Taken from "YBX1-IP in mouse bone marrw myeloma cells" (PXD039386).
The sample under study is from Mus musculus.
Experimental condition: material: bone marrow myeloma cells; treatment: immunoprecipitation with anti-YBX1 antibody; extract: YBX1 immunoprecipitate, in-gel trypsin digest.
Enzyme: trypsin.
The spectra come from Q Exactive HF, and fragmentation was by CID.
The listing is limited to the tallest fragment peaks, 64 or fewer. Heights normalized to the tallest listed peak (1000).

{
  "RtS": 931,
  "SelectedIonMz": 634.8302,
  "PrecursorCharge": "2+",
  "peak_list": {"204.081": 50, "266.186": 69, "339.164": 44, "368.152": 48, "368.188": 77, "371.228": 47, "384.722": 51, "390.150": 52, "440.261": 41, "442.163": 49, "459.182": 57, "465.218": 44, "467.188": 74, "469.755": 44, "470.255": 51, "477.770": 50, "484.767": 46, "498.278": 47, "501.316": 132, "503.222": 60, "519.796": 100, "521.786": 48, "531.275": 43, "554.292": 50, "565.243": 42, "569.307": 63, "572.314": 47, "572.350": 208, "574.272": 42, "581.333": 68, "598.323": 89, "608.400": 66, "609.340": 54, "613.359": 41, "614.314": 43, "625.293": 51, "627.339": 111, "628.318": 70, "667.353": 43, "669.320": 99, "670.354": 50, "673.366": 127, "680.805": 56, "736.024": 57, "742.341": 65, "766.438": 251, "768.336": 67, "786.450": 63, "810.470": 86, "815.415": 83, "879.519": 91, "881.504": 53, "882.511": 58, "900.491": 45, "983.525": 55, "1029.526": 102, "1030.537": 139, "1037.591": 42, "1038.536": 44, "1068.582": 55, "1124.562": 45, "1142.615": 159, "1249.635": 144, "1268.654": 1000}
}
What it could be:
* AC(+57.02)SAIH(+57.02)AVNLR | 90%
Molecular formula: C52H89N19O16S; Monoisotopic mass: 1267.6455 Da; Backbone bonds with an ion: 5 of 10; Observed mass: 1267.646 Da; Stretches of unproven order: A1-C2, S3-A4, V8-R11
Explained peaks: p+ at 1268.654 | y6+ at 766.438 | y5+ at 572.350 | y4+ at 501.316 | y7+ at 879.519 | b7+ at 768.336 | b5+ at 503.222 | b4+ at 390.150 | a2+ at 204.081 | y9+ at 1037.591 | y7++ at 440.261